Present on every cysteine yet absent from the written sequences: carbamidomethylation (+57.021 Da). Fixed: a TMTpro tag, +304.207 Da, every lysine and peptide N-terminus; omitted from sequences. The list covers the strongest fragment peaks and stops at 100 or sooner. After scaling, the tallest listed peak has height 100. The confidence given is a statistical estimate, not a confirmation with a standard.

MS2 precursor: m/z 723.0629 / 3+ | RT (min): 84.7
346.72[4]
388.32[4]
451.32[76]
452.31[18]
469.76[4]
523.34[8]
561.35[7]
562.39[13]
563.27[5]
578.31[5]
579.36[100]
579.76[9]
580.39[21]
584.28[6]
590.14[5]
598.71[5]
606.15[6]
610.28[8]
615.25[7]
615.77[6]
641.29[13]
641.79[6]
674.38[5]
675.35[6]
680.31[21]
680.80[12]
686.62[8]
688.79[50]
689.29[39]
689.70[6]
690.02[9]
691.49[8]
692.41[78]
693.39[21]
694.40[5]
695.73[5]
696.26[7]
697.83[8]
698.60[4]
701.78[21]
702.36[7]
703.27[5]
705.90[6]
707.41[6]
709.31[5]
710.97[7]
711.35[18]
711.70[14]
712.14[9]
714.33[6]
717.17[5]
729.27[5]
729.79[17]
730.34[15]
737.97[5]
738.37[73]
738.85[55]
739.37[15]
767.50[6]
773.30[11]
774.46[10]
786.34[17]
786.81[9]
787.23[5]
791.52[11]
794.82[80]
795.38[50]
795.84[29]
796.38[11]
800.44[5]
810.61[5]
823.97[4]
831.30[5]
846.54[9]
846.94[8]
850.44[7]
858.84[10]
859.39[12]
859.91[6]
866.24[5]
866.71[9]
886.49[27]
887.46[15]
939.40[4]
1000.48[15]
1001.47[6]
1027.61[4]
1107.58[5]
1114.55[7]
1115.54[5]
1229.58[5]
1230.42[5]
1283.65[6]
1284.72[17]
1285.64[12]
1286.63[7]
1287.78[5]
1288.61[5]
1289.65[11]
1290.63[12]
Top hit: FASYINNDM[Oxidation]VLQK, 0.99
Monoisotopic mass: 2166.1640 Da
Precursor mass error: +1.3 ppm
Intensity explained: 47%
Measured neutral mass: 2166.167 Da
Assigned peaks: y1 (451.32); b2 (523.34); y2-18 (561.35); y2-17 (562.39); y2-17 13C (563.27); y2 (579.36); y7^2+ (584.28); b3 (610.28); b8^2+ (615.25); y8^2+ (641.29); b9^2+ (688.79); y3 (692.41); y3 13C (693.39); y9^2+ (697.83); b10^2+ (738.37); b4 (773.30); y4 (791.52); b11^2+ (794.82); b12^2+ (859.39); b5 (886.49); b5 13C (887.46); b6 (1000.48); b6 13C (1001.47); b7 (1114.55); b7 13C (1115.54); b8 (1229.58)

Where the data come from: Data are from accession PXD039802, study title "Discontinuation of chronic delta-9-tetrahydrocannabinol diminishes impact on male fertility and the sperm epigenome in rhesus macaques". Source organism: Macaca mulatta. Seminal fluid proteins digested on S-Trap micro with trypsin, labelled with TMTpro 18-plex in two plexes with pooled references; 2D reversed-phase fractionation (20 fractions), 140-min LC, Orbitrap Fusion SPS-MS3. Conditions of this sample: run type: fraction series; material: seminal fluid; mixed conditions: pre-THC, moderate THC, heavy THC and post-discontinuation samples plus pooled reference. Digestion enzyme: trypsin. Run on Orbitrap Fusion. Fragment m/z values are accurate only to about 0.5.